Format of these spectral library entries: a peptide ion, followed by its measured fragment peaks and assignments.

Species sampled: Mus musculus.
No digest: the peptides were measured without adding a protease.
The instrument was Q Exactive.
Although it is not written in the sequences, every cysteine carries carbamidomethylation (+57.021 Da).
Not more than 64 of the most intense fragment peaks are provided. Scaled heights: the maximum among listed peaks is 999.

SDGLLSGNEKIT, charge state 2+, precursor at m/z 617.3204
- 101.069; 78
- 102.056; 88 <y1-H2O>
- 110.072; 80
- 120.066; 205 <y1>
- 129.066; 53
- 129.102; 514
- 136.076; 127
- 143.118; 189
- 147.076; 63
- 157.061; 108
- 171.112; 90
- 173.128; 66
- 175.071; 98 <a2>
- 201.123; 120
- 203.066; 286 <b2>
- 215.138; 64 <y2-H2O>
- 233.149; 87 <y2>
- 239.153; 79
- 240.133; 186 <int. LSG-H2O>
- 244.093; 80
- 258.144; 106 <int. LSG>
- 260.087; 999 <b3>
- 286.139; 102 <int. DGL>
- 301.114; 63 <int. GNE>
- 304.133; 63
- 309.156; 61
- 327.166; 326
- 328.151; 83
- 345.176; 515 <a4>
- 355.160; 180 <b4-H2O>
- 361.244; 126 <y3>
- 371.118; 61
- 371.229; 64 <int. EKI>
- 372.187; 54 <int. NEK>
- 373.171; 381 <b4>
- 388.145; 264 <int. SGNE>
- 399.197; 65
- 429.208; 75 <int. GNEK>
- 441.236; 54
- 458.261; 133 <a5>
- 468.244; 85 <b5-H2O>
- 481.202; 56
- 486.257; 110 <b5>
- 499.213; 88
- 501.227; 101
- 516.241; 164
- 517.199; 61
- 542.295; 160
- 601.329; 54
- 611.314; 126
- 612.301; 110 <b7-H2O>
- 629.324; 586
- 661.349; 139 <y6>
- 724.405; 67
- 742.409; 290
- 748.380; 475 <y7>
- 861.461; 457 <y8>
- 873.390; 74 <b9>
- 912.517; 50
- 1001.488; 67 <b10>
- 1031.579; 54 <y10>
- 1233.653; 182
- 1435.746; 172
- 1506.776; 149
Certainty: secure

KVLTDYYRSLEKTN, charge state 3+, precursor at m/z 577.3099
- 110.072; 93
- 120.081; 96
- 129.102; 999
- 133.060; 148 <y1>
- 136.075; 117 <Y immonium>
- 147.076; 39
- 159.091; 56
- 169.133; 62
- 183.148; 149
- 185.164; 86
- 187.144; 40
- 197.128; 66
- 201.122; 86
- 211.144; 55 <b2-NH3>
- 213.159; 55
- 215.138; 52
- 216.097; 40 <y2-H2O>
- 217.081; 70 <y2-NH3>
- 228.134; 36
- 234.108; 131 <y2>
- 240.134; 53
- 272.174; 38
- 311.144; 45
- 313.223; 43
- 317.127; 41
- 339.111; 37
- 362.202; 47 <y3>
- 410.239; 39
- 455.332; 38
- 532.289; 41
- 598.296; 41
- 699.354; 51
- 726.358; 102
- 742.871; 36 <y12-H2O^2>
- 812.391; 35
- 940.485; 57
- 1028.464; 39
- 1041.527; 38
- 1055.514; 55
- 1100.054; 96
- 1141.549; 106
- 1156.561; 155 <y9-NH3>
- 1173.589; 143 <y9>
- 1240.619; 41
- 1257.594; 71
- 1269.644; 126
- 1288.617; 81 <y10>
- 1308.653; 70
- 1334.665; 90
- 1352.686; 58
- 1368.705; 98 <b11>
- 1370.668; 161
- 1372.648; 104 <y11-NH3>
- 1389.645; 245 <y11>
- 1407.719; 53
- 1469.749; 84
- 1485.715; 205 <y12-NH3>
- 1496.804; 40 <b12>
- 1502.740; 574 <y12>
- 1583.789; 74 <y13-H2O>
- 1601.809; 237 <y13>
- 1695.865; 69
- 1712.879; 288
- 1729.885; 443
Certainty: secure

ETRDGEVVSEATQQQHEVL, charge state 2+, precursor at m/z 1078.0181
- 110.071; 49 <H immonium>
- 129.102; 38
- 138.055; 11
- 187.107; 14 <int. VS>
- 226.118; 14
- 229.154; 10
- 249.097; 11 <int. HE-H2O>
- 267.108; 32 <int. HE>
- 328.149; 16
- 348.165; 10 <int. HEV-H2O>
- 366.176; 15 <int. HEV>
- 497.271; 37 <y4>
- 502.225; 17 <b4>
- 688.282; 19 <b6>
- 787.355; 25 <b7>
- 819.452; 14
- 819.979; 19
- 849.400; 15
- 858.427; 14 <a8>
- 868.414; 16 <b8-H2O>
- 875.396; 11
- 876.920; 13
- 886.423; 46 <b8>
- 945.418; 12
- 962.932; 26 <b17^2>
- 973.460; 13 <b9>
- 1012.468; 19 <b18^2>
- 1013.984; 13
- 1053.528; 11 <y9>
- 1060.503; 25
- 1102.496; 40 <b10>
- 1173.534; 20 <b11>
- 1269.595; 15 <y11>
- 1274.580; 14 <b12>
- 1402.641; 38 <b13>
- 1530.706; 46 <b14>
- 1630.764; 12 <a15>
- 1640.815; 18
- 1658.758; 76 <b15>
- 1664.754; 13
- 1750.786; 26
- 1767.811; 45 <a16>
- 1777.794; 43 <b16-H2O>
- 1795.813; 119 <b16>
- 1878.833; 33
- 1895.859; 61
- 1906.843; 127 <b17-H2O>
- 1924.857; 285 <b17>
- 1977.904; 24
- 1995.934; 37 <a18>
- 2005.904; 78 <b18-H2O>
- 2023.928; 201 <b18>
- 2119.952; 23
- 2137.005; 308
- 2155.014; 999 <prec>
Certainty: secure

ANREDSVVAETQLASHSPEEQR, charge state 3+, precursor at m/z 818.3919
- 101.067; 39
- 110.071; 80 <H immonium>
- 120.081; 118
- 129.102; 215
- 136.075; 46
- 147.076; 35
- 173.091; 39
- 175.119; 40 <y1>
- 185.092; 37
- 187.107; 312
- 191.102; 42
- 201.087; 42
- 201.123; 34
- 215.139; 34
- 217.117; 33
- 226.118; 39
- 227.101; 49
- 228.133; 31
- 229.154; 45
- 303.177; 45 <y2>
- 373.187; 31
- 428.212; 31
- 440.173; 39
- 459.210; 40
- 487.248; 54
- 490.257; 58
- 572.231; 67
- 584.333; 35
- 586.252; 32 <b5>
- 590.325; 37
- 629.319; 35
- 658.312; 104 <y5>
- 703.265; 33
- 745.344; 135 <y6>
- 772.349; 74 <b7>
- 800.395; 57
- 809.402; 70
- 809.886; 43
- 871.422; 60 <b8>
- 881.397; 36
- 882.403; 77 <y7>
- 942.464; 35 <b9>
- 969.435; 110 <y8>
- 1040.471; 103 <y9>
- 1071.502; 56 <b10>
- 1095.578; 52
- 1153.556; 50 <y10>
- 1172.523; 41
- 1177.617; 92
- 1282.588; 42 <b12-H2O>
- 1336.667; 77
- 1382.665; 35 <y12>
- 1625.747; 31
- 1681.770; 35
- 1690.779; 38
- 1795.852; 59 <b17>
- 1836.882; 32
- 1857.896; 35
- 1907.981; 134
- 1939.018; 72
- 1979.001; 88
- 2150.950; 50
- 2435.143; 291
- 2453.112; 999
Certainty: secure